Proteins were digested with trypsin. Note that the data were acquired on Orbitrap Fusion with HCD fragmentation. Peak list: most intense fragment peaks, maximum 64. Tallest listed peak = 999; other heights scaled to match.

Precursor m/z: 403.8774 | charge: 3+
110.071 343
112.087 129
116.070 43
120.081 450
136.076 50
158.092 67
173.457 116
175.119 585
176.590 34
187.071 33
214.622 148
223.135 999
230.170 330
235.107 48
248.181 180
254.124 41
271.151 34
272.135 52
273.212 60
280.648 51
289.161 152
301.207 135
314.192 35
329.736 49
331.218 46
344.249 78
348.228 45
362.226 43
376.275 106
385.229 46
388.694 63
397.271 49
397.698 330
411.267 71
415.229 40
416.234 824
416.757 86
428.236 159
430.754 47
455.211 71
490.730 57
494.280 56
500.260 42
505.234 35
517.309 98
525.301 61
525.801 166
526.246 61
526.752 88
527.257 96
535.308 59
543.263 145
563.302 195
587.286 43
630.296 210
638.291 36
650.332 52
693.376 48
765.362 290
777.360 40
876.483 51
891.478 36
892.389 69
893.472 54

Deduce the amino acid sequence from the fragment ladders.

With m/z 403.8774 and charge 3+, the precursor has a neutral mass of 1208.610 Da.

b series, N-terminal residue first, counted from a proton (1.007):
b1 301.207: +300.200 = A with the terminal +229.16
b2 416.234: +115.027 = D
b3 563.302: +147.068 = F
b4 650.332: +87.030 = S
b5 765.362: +115.030 = D
From the end of the b ladder to the whole peptide (MH+, less water): 426.25 = an open gap

Sequence with mass gaps: [+229.1629]-ADFSD<426.25>.

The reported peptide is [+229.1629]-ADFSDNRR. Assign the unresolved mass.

426.25 Da is NRR, whose residues add up to 426.245.
The peptide's calculated mass is 1208.610 Da.

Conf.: 0.99
Marked peaks:
  223.135 y3^2
  416.234 b2
  175.119 y1
  120.081 imm(F)
  230.170 intact tag
  397.698 y6^2
  765.362 b5
  630.296 y5-NH3
  563.302 b3
  428.236 y3-NH3
  214.622 y3-NH3^2
  543.263 y4-NH3
  301.207 b1
  112.087 imm(R-NH3)
  455.211 y7^2
  892.389 y7-NH3
  158.092 y1-NH3
  388.694 y6-H2O^2
  273.212 a1
  535.308 a3
  650.332 b4
  272.135 y4-NH3^2
  280.648 y4^2
  235.107 int(FS)
  331.218 y2
  777.360 y6-NH3
  314.192 y2-NH3
  271.151 int(NR)